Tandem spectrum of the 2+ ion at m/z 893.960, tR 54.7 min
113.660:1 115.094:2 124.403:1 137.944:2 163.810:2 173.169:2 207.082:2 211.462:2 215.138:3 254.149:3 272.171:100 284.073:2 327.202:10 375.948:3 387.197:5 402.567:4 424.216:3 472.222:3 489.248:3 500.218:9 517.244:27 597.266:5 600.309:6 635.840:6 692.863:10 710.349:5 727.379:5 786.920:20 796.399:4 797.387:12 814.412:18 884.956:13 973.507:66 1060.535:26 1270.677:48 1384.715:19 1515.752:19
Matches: {"LTGMNPLSPYLNVDPR": "very high, 99%"}
Modifications: none
Molecular formula: C79H127N21O24S
Theoretical neutral mass: 1785.9084 Da
Share of listed intensity explained: 90%
Bonds covered: 8 of 15
Precursor neutral mass: 1785.905 Da
Order not fixed by the main ion series: L1-T2, G3-M4, P6-L7, P9-L11, N12-V13, P15-R16
Ion assignments: 272.171 [y2], 973.507 [y8], 1270.677 [y11], 517.244 [b5], 1060.535 [y9], 1515.752 [b14], 1384.715 [y12], 814.412 [b8], 884.956 [prec-H2O^2], 797.387 [b8-NH3], 692.863 [y12^2], 327.202 [int(LNV)], 500.218 [b5-NH3], 635.840 [y11^2], 600.309 [y5], 727.379 [b7], 710.349 [b7-NH3], 597.266 [b6-NH3], 387.197 [y3], 796.399 [b8-H2O], 489.248 [a5], 254.149 [b3-H2O], 215.138 [b2]

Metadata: The sample was prepared from Homo sapiens. MS2 fragmentation method: HCD.